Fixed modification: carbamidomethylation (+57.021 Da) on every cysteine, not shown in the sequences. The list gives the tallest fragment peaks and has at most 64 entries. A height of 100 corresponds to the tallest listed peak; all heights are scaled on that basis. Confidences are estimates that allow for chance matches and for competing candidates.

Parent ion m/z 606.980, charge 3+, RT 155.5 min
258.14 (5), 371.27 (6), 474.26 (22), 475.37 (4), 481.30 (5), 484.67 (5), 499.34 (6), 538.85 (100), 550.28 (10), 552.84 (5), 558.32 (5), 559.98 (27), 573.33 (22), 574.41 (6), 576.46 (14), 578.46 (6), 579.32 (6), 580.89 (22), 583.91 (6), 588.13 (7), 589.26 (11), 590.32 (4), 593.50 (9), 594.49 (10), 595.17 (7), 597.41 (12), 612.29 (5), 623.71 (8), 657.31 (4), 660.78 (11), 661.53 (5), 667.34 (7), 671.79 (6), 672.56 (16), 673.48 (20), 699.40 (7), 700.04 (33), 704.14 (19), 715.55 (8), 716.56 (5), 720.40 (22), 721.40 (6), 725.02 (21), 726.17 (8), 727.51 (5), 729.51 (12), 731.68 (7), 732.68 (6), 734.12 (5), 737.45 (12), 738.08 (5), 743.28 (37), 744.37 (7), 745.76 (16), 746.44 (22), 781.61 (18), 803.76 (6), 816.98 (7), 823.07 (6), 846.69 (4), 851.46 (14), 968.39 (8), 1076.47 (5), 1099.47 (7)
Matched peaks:
  474.26 y4
  573.33 y5 +V
  720.40 y6 +F
  851.46 y7 +M
  1076.47 y9 +PQ
  538.85 y9^2+
  660.78 y11^2+ +LM
  725.02 y12^2+ +Q
  781.61 y13^2+ +L
  816.98 y14^2+ +A
  258.14 b3 +DAA
  371.27 b4 +L
  499.34 b5 +Q
  612.29 b6 +L
  743.28 b7 +M
  968.39 b9 +PQ
  1099.47 b10 +M
  550.28 b10^2+
  673.48 b12^2+ +FV
  823.07 b15^2+ +DAL
  475.37 y4 isotope
  574.41 y5 isotope
  721.40 y6 isotope
  744.37 b7 isotope
Proposed peptide: DAALQLMPQMFVDALR
Confidence in the match: 99%
Calculated mass: 1817.9168 Da
Explained intensity: 49%
Bonds covered: 11 of 15
Measured neutral mass: 1817.918 Da

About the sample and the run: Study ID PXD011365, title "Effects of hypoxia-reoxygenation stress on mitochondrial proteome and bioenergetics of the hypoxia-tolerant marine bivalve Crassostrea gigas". Sample source (organism): Magallana gigas. The sample: material: gill mitochondria; extract: phosphoprotein-enriched mitochondrial proteins. The protein sample was treated with trypsin for digestion. Tandem mass spectra were obtained by CID. Fragments were measured at unit resolution, so match them within 0.5 m/z.